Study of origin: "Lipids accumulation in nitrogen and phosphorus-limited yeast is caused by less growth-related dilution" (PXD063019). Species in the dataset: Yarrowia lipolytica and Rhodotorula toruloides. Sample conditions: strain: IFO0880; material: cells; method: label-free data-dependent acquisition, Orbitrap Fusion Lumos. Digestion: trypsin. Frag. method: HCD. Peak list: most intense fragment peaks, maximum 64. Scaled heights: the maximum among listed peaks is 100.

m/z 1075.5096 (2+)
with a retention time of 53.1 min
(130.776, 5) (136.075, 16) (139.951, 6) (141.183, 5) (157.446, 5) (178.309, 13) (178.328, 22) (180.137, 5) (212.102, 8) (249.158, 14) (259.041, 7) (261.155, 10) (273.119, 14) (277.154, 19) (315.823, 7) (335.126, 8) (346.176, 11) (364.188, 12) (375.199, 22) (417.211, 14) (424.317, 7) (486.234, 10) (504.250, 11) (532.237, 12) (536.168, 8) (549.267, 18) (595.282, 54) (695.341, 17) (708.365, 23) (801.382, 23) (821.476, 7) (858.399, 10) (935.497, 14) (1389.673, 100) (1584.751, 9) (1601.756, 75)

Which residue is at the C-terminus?
Lysine (K)

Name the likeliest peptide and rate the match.
YLSANPDPNNENLIGYNNK [very strong]

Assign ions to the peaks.
136.075 -> imm(Y) | 212.102 -> NP internal | 249.158 -> a2+ | 261.155 -> y2+ | 273.119 -> SAN internal | 277.154 -> b2+ | 346.176 -> b3-H2O+ | 364.188 -> b3+ | 375.199 -> y3+ | 417.211 -> b4-H2O+ | 532.237 -> b5-NH3+ | 549.267 -> b5+ | 595.282 -> y5+ | 695.341 -> y12++ | 708.365 -> y6+ | 801.382 -> y14++ | 858.399 -> b8+ | 935.497 -> y8+ | 1389.673 -> y12+ | 1601.756 -> y14+

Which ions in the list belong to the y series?
y2, y3, y5, y6, y8, y12 and y14.